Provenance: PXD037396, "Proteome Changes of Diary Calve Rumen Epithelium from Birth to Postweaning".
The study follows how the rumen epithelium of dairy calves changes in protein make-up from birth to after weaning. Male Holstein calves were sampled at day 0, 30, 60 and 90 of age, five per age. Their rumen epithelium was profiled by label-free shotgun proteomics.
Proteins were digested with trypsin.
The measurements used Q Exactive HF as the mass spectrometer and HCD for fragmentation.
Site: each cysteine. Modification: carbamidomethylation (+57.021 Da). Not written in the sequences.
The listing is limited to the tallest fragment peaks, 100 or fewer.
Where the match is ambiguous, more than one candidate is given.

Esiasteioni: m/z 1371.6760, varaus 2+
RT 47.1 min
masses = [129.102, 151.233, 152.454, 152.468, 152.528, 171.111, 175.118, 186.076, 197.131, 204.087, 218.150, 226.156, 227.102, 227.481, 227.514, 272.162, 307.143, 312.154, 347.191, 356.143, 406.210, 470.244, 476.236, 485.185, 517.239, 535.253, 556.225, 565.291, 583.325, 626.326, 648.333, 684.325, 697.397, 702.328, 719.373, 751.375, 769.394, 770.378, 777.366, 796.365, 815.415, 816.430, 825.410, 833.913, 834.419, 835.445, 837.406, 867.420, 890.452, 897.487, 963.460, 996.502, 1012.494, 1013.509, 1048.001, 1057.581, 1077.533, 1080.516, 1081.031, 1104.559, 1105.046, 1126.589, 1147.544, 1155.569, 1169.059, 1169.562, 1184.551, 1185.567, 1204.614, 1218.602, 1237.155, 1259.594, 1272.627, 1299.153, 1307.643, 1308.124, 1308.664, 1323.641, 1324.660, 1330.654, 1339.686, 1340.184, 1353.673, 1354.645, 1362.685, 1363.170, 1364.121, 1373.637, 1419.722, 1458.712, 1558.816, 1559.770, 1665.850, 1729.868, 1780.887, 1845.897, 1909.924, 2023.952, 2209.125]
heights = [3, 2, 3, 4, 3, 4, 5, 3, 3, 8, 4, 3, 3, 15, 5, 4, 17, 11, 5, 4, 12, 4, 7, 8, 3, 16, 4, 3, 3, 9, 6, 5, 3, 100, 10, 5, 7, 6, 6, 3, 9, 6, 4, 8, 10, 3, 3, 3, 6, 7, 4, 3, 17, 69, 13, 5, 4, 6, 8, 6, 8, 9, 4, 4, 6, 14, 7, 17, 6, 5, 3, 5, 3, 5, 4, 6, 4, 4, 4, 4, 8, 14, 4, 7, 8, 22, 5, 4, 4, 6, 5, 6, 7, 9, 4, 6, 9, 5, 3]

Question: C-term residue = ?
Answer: The residue is lysine (K).

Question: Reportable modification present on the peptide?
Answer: No.

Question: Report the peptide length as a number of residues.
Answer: Residues: 24.

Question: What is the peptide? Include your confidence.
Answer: KPFPINHGETSDETLLEDAIEVCK, 99%

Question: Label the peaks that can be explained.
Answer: 129.102 = y1-H2O, 226.156 = b2, 307.143 = y2, 406.210 = y3, 517.239 = y4-H2O, 535.253 = y4, 648.333 = y5, 697.397 = b6, 719.373 = y6, 777.366 = b14(2+), 825.410 = b15-NH3(2+), 833.913 = b15(2+), 834.419 = b15(2+) isotope, 890.452 = b16(2+), 963.460 = y8, 1012.494 = b18(2+), 1048.001 = b19(2+), 1104.559 = b20(2+), 1169.059 = b21(2+), 1169.562 = b21(2+) isotope, 1185.567 = y21(2+), 1218.602 = b22(2+), 1272.627 = y11-H2O, 1307.643 = y23(2+), 1323.641 = b12, 1362.685 = precursor-H2O(2+), 1363.170 = precursor-NH3(2+), 1419.722 = y12, 2023.952 = b18

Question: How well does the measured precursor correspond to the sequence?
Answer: A theoretical m/z of 1371.6682 puts the error at +5.7 ppm.

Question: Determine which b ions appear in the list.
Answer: b2, b6, b12, b14, b15, b16, b18, b19, b20, b21 and b22.

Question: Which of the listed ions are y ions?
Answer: y2, y3, y4, y5, y6, y8, y12, y21 and y23.